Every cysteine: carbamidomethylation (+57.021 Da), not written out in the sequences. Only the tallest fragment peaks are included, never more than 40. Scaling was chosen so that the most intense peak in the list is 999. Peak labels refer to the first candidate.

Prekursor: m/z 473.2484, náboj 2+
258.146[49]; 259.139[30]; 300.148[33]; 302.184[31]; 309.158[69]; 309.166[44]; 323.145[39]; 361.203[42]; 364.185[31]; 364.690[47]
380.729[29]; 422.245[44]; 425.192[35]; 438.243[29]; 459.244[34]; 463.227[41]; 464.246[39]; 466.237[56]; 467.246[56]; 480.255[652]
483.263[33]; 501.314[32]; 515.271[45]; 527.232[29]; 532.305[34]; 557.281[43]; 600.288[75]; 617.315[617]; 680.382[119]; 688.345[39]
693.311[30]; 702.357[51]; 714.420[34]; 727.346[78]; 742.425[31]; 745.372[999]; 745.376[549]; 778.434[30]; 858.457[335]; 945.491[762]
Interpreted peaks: y4+ = 480.255, y5+ +H = 617.315, y5++ = 309.158, y6+ +A = 688.345, y7+ +G = 745.376, y8+ +L = 858.457, b3+ +SLG = 258.146, b5+ +AH = 466.237, y2-NH3+ = 259.139, y4-NH3+ = 463.227, y5-NH3+ = 600.288, y7-H2O++ = 364.185, a5+ = 438.243, p-H2O++ = 464.246, p+ = 945.491, int. GAHG = 323.145
Match: SLGAHGFTR 0.99
Elemental formula: C41H64N14O12; Precursor mass error: -0.6 ppm; Explained intensity: 63%; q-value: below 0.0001; Source protein: Creatinine amidohydrolase family protein (CCNA_03693, A0A0H3CFN8); Residues: 97-105; Measured neutral mass: 944.482 Da

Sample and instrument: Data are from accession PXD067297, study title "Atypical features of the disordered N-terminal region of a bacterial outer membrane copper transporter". Species: Caulobacter vibrioides NA1000. The digest was prepared with trypsin. Data were collected on timsTOF Pro.